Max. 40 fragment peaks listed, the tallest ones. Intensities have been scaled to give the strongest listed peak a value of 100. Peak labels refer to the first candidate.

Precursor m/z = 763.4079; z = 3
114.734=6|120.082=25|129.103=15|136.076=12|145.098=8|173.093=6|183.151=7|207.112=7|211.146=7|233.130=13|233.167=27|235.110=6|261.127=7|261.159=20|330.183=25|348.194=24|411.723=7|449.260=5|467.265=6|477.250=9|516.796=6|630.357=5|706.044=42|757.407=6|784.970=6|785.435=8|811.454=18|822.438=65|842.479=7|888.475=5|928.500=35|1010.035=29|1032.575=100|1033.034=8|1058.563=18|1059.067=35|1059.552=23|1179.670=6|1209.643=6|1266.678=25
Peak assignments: 630.36 is y6, 784.97 is y14^2, 842.48 is y15^2, 928.50 is y17^2, 1010.04 is y18^2, 1058.56 is y19^2, 706.04 is y19^3, 173.09 is b2, 145.10 is a2, 757.41 is precursor-H2O^3, 136.08 is immonium Y, 1059.07 is y19^2 13C
Sequence: ATPYGDDDINRLTLLGEGVLR (confidence 90%)
Formula: C99H162N28O34; Error: +9.2 ppm; Explained intensity: 30%; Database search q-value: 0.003; Protein: Sensory/regulatory protein RpfC (C3Y92_08115, A0A4P6HJY6); Protein positions: 383-403; Residues whose order the peaks leave open: A1-T2, G5-D6, D8-L15, G16-R21

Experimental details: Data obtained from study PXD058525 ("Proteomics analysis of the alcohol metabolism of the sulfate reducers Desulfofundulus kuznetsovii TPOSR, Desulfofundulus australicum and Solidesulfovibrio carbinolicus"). Conditions of this sample: material: cells; genotype: wild type; treatment: electron donor: methanol; dose: 20 mM; medium: sulfate basal medium with cobalt and vitamin B12; time: mid-exponential phase. Peptides were produced with trypsin as the protease. Data were collected with HCD fragmentation on Orbitrap Exploris 480.